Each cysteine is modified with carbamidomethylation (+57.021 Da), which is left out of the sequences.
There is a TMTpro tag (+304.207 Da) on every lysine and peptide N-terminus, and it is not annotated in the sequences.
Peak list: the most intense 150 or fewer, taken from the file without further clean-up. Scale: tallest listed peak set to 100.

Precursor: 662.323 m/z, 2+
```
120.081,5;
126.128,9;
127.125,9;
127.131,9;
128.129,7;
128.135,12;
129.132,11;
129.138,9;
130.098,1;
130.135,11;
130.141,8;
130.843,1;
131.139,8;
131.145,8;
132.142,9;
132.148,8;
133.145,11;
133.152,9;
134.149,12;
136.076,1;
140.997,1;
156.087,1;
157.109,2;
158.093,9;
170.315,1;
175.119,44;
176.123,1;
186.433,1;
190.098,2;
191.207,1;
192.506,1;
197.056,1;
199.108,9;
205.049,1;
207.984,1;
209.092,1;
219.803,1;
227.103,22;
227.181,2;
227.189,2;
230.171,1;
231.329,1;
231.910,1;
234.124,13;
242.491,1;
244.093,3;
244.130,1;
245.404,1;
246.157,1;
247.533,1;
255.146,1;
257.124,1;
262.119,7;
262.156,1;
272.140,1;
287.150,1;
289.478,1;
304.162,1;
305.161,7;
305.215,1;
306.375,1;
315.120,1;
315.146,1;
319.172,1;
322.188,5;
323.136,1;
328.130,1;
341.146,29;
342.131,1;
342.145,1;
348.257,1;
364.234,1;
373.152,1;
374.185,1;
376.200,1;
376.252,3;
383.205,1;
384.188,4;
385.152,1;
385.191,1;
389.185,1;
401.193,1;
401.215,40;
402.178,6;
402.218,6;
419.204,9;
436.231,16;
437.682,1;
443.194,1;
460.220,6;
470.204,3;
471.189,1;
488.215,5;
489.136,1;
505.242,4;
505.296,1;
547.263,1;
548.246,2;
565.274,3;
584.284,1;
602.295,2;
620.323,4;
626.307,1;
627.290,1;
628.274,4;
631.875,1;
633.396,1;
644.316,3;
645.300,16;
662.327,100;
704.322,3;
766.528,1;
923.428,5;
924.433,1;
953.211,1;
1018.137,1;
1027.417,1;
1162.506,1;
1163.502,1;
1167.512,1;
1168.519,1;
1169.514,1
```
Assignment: AEDTSDPER (prob. 0.95)
Share of listed intensity explained: 62%; Backbone bonds with an ion: 6 of 8; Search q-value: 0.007; Source protein: Ryanodine receptor 2 (Ryr2, B0LPN4); Residues the ladder does not order: T4-D6
Fragment annotation:
mz,ion
662.327,p²⁺
175.119,y1
401.215,y3
128.135,reporter
134.149,reporter
133.145,reporter
129.132,reporter
130.135,reporter
126.128,reporter
133.152,reporter
158.093,y1-NH3
127.131,reporter
127.125,reporter
129.138,reporter
132.142,reporter
130.141,reporter
131.139,reporter
131.145,reporter
132.148,reporter
128.129,reporter
402.218,y3 iso1
923.428,b6
384.188,y3-NH3
620.323,b3
704.322,y6
376.252,b1
157.109,y1-H2O
348.257,a1
305.215,whole tag
924.433,b6 iso1
383.205,y3-H2O
505.296,b2
304.162,y2
385.191,y3-NH3 iso1
176.123,y1 iso1
342.131,internal DPE

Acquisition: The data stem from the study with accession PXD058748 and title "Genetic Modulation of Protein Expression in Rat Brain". The analysed material came from Rattus norvegicus. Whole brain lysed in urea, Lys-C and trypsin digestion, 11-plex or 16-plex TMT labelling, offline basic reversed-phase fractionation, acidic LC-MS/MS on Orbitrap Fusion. Experimental condition: material: whole brain. The peptides result from digestion with trypsin. MS/MS on Orbitrap Fusion, fragmentation by HCD.